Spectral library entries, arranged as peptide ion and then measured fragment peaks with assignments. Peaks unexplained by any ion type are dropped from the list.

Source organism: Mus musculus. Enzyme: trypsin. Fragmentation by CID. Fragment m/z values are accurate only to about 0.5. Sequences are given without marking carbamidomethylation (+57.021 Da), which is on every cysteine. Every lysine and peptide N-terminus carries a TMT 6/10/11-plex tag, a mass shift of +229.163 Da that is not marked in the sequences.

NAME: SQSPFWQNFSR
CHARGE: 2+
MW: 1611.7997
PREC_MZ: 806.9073
# M/Z, INTENSITY %, annotation
445.1, 54, b2
504.1, 41, a3
523.0, 22, y4
532.2, 100, b3
533.1, 39, b3 isotope
776.1, 78, b5
819.1, 19, y6-H2O
962.2, 38, b6
1081.3, 49, y8
1090.3, 19, b7
Certainty: probable

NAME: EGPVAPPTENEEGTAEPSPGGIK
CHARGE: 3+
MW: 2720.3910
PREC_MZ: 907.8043
# M/Z, INTENSITY %, annotation
350.6, 6, y5++
376.3, 10, y1
442.8, 35, y7++
507.3, 10, y8++
594.2, 4, b4-H2O
603.4, 7, y4
683.3, 76, b5
684.3, 15, b5 isotope
686.3, 7, y12++
700.3, 13, y5
810.4, 4, b14-H2O++
819.2, 4, b14++
846.1, 64, b15-H2O++
872.6, 15, y15++
877.4, 4, b7
884.3, 100, y7
919.6, 12, b16++
1011.0, 4, y18-H2O++
1013.4, 24, y8
1014.6, 5, y8 isotope
1020.4, 8, y18++
1107.3, 4, b9
1350.4, 4, b11
1479.6, 5, b12
1708.7, 6, b15
1837.7, 17, b16
1838.6, 9, b16 isotope
Certainty: confident

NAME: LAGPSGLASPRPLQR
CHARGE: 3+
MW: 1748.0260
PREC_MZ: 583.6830
# M/Z, INTENSITY %, annotation
175.1, 6, y1
315.2, 6, a1
343.1, 14, b1
413.3, 9, b7++
471.2, 12, b3
513.2, 15, y4
547.8, 18, y10++
568.2, 14, b4
569.4, 7, b4 isotope
577.9, 73, parent-H2O+++
619.2, 14, b11++
668.6, 24, y13++
704.1, 65, y14++
712.2, 28, b6
724.1, 13, b13++
788.2, 100, b14++
825.2, 12, b7
826.3, 5, b7 isotope
836.4, 10, y7-NH3
896.5, 7, b8
Certainty: confident

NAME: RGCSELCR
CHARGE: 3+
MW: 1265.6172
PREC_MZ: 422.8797
# M/Z, INTENSITY %, annotation
175.0, 24, y1
318.0, 6, y2-NH3
335.1, 27, y2
401.2, 17, b5-H2O++
410.3, 100, b5++
412.8, 20, y6++
416.9, 64, parent-H2O+++
426.1, 10, b2-NH3
443.2, 12, b2
448.1, 74, y3
466.7, 85, b6++
546.7, 93, b7++
577.0, 27, y4
664.1, 19, y5
Certainty: confident

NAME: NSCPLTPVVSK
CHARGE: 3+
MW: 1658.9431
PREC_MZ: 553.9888
# M/Z, INTENSITY %, annotation
376.2, 38, y1
377.2, 6, y1 isotope
379.8, 100, y5++
430.4, 16, y6++
451.7, 77, b6++
463.2, 34, y2
464.3, 4, y2 isotope
545.2, 11, y3-NH3
548.0, 92, parent-H2O+++
562.2, 19, y3
599.3, 66, b9++
642.8, 57, b10++
758.3, 34, y5
759.3, 8, y5 isotope
801.1, 8, b5
859.5, 4, y6
902.2, 48, b6
903.3, 10, b6 isotope
Certainty: confident